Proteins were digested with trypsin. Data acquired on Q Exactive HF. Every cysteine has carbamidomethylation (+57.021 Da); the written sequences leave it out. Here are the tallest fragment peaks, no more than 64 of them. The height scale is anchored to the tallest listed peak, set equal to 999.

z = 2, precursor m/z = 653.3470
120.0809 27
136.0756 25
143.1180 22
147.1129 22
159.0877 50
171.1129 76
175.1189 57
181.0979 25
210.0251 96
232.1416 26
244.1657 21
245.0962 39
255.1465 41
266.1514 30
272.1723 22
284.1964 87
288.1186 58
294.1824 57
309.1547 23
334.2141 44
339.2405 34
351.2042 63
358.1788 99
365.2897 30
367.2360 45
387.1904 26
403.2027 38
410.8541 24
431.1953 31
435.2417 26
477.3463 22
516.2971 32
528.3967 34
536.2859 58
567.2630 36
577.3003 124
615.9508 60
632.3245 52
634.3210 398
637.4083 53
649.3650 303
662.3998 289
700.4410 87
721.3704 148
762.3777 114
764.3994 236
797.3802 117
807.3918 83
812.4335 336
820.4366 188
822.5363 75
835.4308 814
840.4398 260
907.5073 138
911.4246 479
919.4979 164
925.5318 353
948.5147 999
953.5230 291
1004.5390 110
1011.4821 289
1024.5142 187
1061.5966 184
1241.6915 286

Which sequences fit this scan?
1. M(+15.99)PIIADLTYPR (confidence 99%)

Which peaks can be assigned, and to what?
136.08 = imm(Y) | 175.12 = y1 | 181.10 = b2-CH4SO | 245.10 = b2 | 255.15 = y2-NH3 | 272.17 = y2 | 294.18 = b3-CH4SO | 358.18 = b3 | 435.24 = y3 | 536.29 = y4 | 649.37 = y5 | 764.40 = y6 | 835.43 = y7 | 948.51 = y8 | 1061.60 = y9

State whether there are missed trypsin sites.
None were missed.

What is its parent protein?
NAD-dependent epimerase/dehydratase (EZY22, A2PZD2), residues 167 to 177.

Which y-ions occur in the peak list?
y1, y2, y3, y4, y5, y6, y7, y8 and y9.

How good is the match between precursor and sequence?
The m/z calculates to 653.3472, so the error is -0.3 ppm.